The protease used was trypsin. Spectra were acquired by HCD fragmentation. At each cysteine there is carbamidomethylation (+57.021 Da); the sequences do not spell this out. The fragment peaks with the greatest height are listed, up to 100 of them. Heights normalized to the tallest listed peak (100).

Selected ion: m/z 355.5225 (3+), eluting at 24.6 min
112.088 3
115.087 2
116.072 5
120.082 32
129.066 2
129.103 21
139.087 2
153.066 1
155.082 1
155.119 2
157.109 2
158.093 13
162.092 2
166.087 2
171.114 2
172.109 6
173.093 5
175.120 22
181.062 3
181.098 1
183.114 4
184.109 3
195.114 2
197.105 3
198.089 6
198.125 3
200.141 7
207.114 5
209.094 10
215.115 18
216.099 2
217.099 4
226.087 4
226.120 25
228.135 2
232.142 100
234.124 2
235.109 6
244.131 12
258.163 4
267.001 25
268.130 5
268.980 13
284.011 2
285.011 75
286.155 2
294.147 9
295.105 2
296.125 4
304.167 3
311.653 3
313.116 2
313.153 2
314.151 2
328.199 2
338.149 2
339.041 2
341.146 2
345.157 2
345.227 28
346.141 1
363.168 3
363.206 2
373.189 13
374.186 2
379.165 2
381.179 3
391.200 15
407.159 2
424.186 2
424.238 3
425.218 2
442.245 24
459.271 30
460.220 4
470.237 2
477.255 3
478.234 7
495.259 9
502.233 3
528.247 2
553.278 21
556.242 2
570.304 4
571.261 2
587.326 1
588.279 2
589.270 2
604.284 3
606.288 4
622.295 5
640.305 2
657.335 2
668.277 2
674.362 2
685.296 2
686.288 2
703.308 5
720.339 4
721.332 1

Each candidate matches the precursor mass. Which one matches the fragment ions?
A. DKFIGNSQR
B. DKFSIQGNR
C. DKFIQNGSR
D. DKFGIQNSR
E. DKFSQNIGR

Option E: DKFSQNIGR.

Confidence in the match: secure
Peak assignments: immonium R-NH3 (112.09), immonium F (120.08), y1-H2O (157.11), y1-NH3 (158.09), int. IG (171.11), y1 (175.12), int. SQ-H2O (198.09), int. NI-CO (200.14), int. FS-CO (207.11), y2-NH3 (215.12), int. SQ (216.10), int. FS-H2O (217.10), b2-H2O (226.12), int. NI (228.14), y2 (232.14), int. FS (235.11), b2 (244.13), y3-NH3 (328.20), int. FSQ-H2O (345.16), y3 (345.23), int. FSQ (363.17), a3 (363.21), b3-H2O (373.19), b3 (391.20), y4-NH3 (442.25), y4 (459.27), b4-H2O (460.22), b4 (478.23), y5-NH3 (570.30), y5 (587.33), b5-H2O (588.28), b5-NH3 (589.27), b5 (606.29), y6-NH3 (657.34), y6 (674.36), b6-NH3 (703.31), b6 (720.34)